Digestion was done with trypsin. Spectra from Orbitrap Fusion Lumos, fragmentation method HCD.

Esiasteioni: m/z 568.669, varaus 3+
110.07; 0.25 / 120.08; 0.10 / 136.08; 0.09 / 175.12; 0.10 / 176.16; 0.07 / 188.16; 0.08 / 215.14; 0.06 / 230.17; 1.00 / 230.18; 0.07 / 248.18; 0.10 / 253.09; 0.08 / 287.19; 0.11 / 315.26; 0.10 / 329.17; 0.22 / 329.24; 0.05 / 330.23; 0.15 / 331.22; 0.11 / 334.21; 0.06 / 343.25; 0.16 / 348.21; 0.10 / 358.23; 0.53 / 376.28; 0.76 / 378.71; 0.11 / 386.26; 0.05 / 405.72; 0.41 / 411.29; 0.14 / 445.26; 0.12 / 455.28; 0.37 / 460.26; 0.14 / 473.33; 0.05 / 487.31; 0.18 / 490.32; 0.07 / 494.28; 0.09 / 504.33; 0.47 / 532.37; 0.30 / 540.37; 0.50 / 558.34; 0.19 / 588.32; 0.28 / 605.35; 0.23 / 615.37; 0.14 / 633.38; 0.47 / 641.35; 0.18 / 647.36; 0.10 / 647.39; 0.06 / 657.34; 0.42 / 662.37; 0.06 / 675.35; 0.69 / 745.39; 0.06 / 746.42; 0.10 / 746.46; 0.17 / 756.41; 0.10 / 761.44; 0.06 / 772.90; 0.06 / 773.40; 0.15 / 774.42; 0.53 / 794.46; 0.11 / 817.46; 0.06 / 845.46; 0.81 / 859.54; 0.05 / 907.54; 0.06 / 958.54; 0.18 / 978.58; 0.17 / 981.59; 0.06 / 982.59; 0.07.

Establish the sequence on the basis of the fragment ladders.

With a charge of 3+, the precursor at m/z 568.669 amounts to 1702.985 Da as a neutral molecule.

Take water plus a proton (19.018) as the start and read the y series from the C-terminus:
y1 376.28: +357.26 = K(+229.16)
y2 504.33: +128.05 = Q
y3 633.38: +129.05 = E
y4 746.46: +113.08 = L/I
y5 859.54: +113.08 = L/I
What is left from the last y ion to MH+: 844.45 = a stretch that the mass alone does not identify

b series, reading in from the N-terminus, initial value a proton (1.007):
b1 331.22: +330.21 = T with the terminal +229.16
b2 460.26: +129.04 = E
b3 588.32: +128.06 = Q
b4 675.35: +87.03 = S
b5 774.42: +99.07 = V
b6 845.46: +71.04 = A
b7 958.54: +113.08 = L/I

The peptide comes out as [TMT6plex]-TEQSVALLEQK[TMT6plex], calculated mass 1702.987 Da. The mass differences alone cannot distinguish L from I.

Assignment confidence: almost certain
Interpreted peaks: intact tag (230.17), b6 (845.46), y1 (376.28), b4 (675.35), b5 (774.42), y2 (504.33), y3 (633.38), b4-H2O (657.34), b3 (588.32), y2-NH3 (487.31), b7 (958.54), y4 (746.46), b2 (460.26), y3-H2O (615.37), b1 (331.22), a4 (647.36), a5 (746.42), b5-H2O (756.41), a6 (817.46), y5 (859.54)